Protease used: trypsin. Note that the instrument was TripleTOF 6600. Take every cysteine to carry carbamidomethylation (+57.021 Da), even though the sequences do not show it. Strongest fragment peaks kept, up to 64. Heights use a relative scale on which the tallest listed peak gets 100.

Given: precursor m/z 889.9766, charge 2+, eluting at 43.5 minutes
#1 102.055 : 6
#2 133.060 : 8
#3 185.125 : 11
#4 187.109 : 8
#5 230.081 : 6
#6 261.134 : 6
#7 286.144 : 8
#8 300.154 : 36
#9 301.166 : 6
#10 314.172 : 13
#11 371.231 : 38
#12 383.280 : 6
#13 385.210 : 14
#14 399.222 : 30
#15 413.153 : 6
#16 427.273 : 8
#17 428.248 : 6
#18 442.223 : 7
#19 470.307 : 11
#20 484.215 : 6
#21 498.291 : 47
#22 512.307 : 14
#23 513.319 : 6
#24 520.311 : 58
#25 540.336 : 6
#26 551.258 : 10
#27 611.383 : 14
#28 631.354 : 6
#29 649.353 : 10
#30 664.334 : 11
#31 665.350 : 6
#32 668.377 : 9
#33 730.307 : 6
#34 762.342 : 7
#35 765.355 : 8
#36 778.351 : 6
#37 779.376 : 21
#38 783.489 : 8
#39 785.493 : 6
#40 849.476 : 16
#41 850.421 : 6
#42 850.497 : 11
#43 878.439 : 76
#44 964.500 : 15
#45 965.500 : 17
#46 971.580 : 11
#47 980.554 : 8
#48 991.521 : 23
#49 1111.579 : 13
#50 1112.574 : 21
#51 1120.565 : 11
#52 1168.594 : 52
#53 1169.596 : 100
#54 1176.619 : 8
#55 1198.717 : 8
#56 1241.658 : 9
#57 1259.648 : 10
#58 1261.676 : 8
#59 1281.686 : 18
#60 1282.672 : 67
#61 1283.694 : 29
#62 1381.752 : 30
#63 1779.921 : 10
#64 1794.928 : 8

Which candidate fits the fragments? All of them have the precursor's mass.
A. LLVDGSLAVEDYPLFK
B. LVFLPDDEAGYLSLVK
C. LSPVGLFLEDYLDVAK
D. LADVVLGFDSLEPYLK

Answer: D (LADVVLGFDSLEPYLK). Matched b and y ion counts: 3 for A, 1 for B, 0 for C and 13 for D.

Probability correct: 90%
Peak labels: 102.06: E immonium, 185.13: b2, 300.15: b3, 314.17: internal-DVV, 371.23: a4, 385.21: internal-ADVV, 399.22: b4, 498.29: b5, 520.31: y4, 611.38: b6, 631.35: y5-H2O, 649.35: y5, 849.48: y7, 964.50: y8, 965.50: y8 isotope, 1111.58: y9, 1168.59: y10, 1241.66: b12-H2O, 1259.65: b12, 1281.69: y11